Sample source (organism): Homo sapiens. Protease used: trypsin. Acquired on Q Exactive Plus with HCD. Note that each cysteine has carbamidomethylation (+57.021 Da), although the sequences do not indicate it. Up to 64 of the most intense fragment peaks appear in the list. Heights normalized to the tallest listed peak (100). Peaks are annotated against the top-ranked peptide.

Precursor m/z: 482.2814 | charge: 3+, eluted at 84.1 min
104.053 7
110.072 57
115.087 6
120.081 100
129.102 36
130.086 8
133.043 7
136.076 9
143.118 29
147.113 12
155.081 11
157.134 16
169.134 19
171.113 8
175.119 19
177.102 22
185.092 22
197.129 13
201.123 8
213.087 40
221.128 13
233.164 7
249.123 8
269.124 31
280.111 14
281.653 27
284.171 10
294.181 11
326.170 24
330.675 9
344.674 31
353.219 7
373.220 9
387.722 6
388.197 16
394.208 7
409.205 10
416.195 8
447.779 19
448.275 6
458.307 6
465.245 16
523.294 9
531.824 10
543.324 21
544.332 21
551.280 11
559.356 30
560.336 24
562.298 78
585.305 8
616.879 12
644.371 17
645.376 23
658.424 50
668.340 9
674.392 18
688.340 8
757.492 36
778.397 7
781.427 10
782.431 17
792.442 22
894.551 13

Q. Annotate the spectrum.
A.
y1 +R 175.119
y4 +VIA 458.307
y5 +T 559.356
y6 +V 658.424
y7 +V 757.492
y8 +H 894.551
y8(2+) 447.779
y10(2+) +PA 531.824
y11(2+) +G 560.336
y12(2+) +L 616.879
y13(2+) +D 674.392
b2 +PD 213.087
b3 +L 326.170
b6 +GPA 551.280
b7 +H 688.340
b7(2+) 344.674
b8(2+) +V 394.208
a2 185.092
imm. H 110.072

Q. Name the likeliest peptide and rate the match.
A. PDLGPAHVVTVIAR [99%]

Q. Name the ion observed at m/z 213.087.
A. m/z 213.087 is assigned as b2, that is, the first 2 residues (PD), charge 1+.